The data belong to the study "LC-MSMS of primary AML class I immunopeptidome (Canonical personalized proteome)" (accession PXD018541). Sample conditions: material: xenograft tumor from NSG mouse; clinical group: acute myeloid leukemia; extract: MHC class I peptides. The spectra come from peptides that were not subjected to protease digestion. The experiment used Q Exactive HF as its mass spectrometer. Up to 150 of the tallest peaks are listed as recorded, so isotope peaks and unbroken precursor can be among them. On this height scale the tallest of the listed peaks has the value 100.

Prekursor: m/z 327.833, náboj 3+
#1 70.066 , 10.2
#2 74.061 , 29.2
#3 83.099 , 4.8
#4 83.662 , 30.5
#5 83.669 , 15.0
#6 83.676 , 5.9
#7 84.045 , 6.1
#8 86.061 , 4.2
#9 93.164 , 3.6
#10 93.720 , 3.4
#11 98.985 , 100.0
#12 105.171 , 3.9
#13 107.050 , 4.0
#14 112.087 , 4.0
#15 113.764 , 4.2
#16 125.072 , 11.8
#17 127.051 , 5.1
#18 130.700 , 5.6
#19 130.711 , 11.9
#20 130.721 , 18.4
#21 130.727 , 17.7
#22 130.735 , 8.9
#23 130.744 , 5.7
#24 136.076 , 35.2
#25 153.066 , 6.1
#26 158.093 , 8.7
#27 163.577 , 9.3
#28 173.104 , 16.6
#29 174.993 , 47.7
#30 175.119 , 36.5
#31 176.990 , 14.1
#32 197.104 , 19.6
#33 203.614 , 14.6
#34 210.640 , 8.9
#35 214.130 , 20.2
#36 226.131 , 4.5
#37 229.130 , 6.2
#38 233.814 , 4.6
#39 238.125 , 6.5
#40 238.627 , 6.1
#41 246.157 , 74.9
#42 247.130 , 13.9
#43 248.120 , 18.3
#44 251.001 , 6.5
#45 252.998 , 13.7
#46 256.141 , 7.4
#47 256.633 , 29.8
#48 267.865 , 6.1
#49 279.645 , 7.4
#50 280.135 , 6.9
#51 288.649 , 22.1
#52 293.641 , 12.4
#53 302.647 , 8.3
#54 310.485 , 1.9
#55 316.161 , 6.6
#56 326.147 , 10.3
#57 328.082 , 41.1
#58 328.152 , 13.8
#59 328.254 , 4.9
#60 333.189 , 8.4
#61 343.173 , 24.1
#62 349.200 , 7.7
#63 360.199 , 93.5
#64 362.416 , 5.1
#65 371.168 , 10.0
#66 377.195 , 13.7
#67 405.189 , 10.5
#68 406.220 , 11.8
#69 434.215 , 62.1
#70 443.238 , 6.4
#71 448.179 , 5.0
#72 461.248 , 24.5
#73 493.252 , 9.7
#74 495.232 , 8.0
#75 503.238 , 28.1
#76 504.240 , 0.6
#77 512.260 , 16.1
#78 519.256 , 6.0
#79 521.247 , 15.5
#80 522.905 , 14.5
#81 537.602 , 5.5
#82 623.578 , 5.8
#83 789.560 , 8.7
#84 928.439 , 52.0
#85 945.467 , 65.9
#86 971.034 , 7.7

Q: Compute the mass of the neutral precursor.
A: Result 980.477 Da; calc: (m/z − 1.00728) × 3.

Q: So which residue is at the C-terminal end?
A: Arginine, i.e. R.

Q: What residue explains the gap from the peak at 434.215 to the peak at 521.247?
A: Subtraction gives 87.032, which matches the residue mass of serine (S) (87.032).

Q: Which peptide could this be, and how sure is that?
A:
  GRYGSTNAR	0.99

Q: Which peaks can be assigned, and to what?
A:
mz,ion
74.061,imm. T
112.087,imm. R-NH3
136.076,imm. Y
158.093,y1-NH3
175.119,y1
197.104,b2-NH3
214.130,b2
229.130,y2-NH3
246.157,y2
302.647,b6-H2O^2+
343.173,y3-NH3
349.200,a3
360.199,y3
377.195,b3
406.220,a4
434.215,b4
443.238,y4-H2O
461.248,y4
493.252,a5
503.238,b5-H2O
504.240,b5-H2O iso1
521.247,b5